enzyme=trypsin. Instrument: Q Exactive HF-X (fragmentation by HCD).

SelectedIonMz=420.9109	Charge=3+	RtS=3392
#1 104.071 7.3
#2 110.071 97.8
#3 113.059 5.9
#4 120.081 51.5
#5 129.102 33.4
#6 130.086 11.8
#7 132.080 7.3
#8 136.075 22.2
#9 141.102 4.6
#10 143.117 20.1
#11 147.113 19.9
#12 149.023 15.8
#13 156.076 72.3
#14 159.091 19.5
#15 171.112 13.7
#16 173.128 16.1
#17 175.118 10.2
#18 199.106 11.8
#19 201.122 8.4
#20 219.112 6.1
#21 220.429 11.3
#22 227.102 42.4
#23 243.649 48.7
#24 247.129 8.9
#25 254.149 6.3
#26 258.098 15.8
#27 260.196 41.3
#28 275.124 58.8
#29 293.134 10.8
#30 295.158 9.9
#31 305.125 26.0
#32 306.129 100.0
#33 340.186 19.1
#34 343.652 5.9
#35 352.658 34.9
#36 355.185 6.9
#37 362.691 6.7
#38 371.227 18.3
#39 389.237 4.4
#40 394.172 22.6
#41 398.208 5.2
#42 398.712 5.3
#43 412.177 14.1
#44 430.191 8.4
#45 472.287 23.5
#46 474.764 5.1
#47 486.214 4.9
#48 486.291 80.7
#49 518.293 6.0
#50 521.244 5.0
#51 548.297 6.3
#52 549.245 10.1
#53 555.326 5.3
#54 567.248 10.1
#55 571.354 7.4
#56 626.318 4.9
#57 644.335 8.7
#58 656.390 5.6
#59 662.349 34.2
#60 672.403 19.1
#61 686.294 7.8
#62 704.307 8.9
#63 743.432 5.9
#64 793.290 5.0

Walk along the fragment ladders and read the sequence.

The precursor at m/z 420.9109, charge 3+, has a neutral mass of 1259.711 Da.

y ions: C-terminus first, starting mass water plus a proton (19.018):
y1 147.113: +128.095 = K
y2 260.196: +113.083 = L/I
y3 389.237: +129.041 = E
y4 486.291: +97.054 = P
y6 656.390: +170.099 = possibly A + V, or G + L/I (order not shown)
y7 743.432: +87.042 = S
What is left from the last y ion to MH+: 517.29 = an open gap

b series (read from the N-terminus; start 1.007, a proton):
b? 371.227: +370.220 = an open gap
b? 518.293: +147.066 = F
b? 662.349: +144.056 = possibly G + S (order not shown)

Between the cleavages of b 662.349 and y 656.390, by the precursor mass: 57.01 = G
Between the cleavages of b 662.349 and y 486.291, by the precursor mass: 113.09 = L/I

Sequence with mass gaps: [370.220]FSGLPELK. I and L are not distinguished.

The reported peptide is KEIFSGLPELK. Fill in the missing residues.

370.220: KEI, 370.222 by calculation
Whole peptide: calculated 1259.713 Da, measured 1259.711.

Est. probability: 0.99
Ion assignments: 120.081 immonium F; 129.102 y1-H2O; 130.086 y1-NH3; 147.113 y1; 243.649 y4(2+); 260.196 y2; 340.186 internal LPE; 371.227 b3; 389.237 y3; 486.291 y4; 518.293 b4; 644.335 b6-H2O; 656.390 y6; 662.349 b6; 743.432 y7